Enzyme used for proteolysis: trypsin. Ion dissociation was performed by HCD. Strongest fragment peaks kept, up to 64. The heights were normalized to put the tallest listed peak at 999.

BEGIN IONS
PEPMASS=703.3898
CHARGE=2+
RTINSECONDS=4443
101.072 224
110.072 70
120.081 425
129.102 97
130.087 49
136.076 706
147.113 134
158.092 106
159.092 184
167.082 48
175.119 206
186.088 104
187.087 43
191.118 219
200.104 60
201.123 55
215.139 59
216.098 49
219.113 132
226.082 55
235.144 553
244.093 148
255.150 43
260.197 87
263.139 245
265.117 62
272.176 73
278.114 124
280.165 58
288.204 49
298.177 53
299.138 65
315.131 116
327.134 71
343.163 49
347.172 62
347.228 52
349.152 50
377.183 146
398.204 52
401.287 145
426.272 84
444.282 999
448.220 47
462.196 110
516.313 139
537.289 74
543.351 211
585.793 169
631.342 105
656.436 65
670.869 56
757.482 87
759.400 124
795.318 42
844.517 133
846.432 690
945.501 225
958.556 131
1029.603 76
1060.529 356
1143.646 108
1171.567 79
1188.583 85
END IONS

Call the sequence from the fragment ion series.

The precursor m/z of 703.3898 at charge 2+ translates to a neutral mass of 1404.765 Da.

For the y series, read from the C-terminus and start from water plus a proton (19.018):
y1 147.113: +128.095 = K
y2 260.197: +113.084 = L/I
y3 347.228: +87.031 = S
y4 444.282: +97.054 = P
y5 543.351: +99.069 = V
y6 656.436: +113.085 = L/I
y7 757.482: +101.046 = T
y8 844.517: +87.035 = S
y9 958.556: +114.039 = N
y10 1029.603: +71.047 = A
y11 1143.646: +114.043 = N
Remainder from the last y ion to MH+: 262.13 = a gap (could be V + Y, in either order)

Series: b; read from: N-terminus; start: a proton (1.007):
b2 263.139: +262.132 = a gap (could be V + Y, in either order)
b3 377.183: +114.044 = N
b4 448.220: +71.037 = A

Combined: {262.132}NANSTLVPSLK. These steps give only the mass of each gap. Any L could be I.

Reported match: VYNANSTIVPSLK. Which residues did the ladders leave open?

VY weighs 262.132, for the gap of 262.132.
Total: 1404.761 Da calculated, 1404.765 Da from the precursor.

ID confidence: confident
Fragment matches: y1-18 at 129.10; y1-17 at 130.09; immonium Y at 136.08; y1 at 147.11; int(NA-28) at 158.09; int(NA) at 186.09; int(SL) at 201.12; int(TI) at 215.14; a2 at 235.14; y2 at 260.20; b2 at 263.14; int(YN) at 278.11; int(PSL-18) at 280.17; int(PSL) at 298.18; y3 at 347.23; int(YNA) at 349.15; b3 at 377.18; y4-18 at 426.27; y4 at 444.28; b4 at 448.22; y5 at 543.35; y6 at 656.44; y7 at 757.48; y8 at 844.52; y9 at 958.56; y10 at 1029.60; y11 at 1143.65
Looks chimeric with: FAQDVSQDDLIR (2+), giving y1 at 175.12; b2 at 219.11; y2 at 288.20; b3 at 347.17; y3 at 401.29; b4 at 462.20; y4 at 516.31; y5 at 631.34; y6 at 759.40; y7 at 846.43; y8 at 945.50; y9 at 1060.53; y10 at 1188.58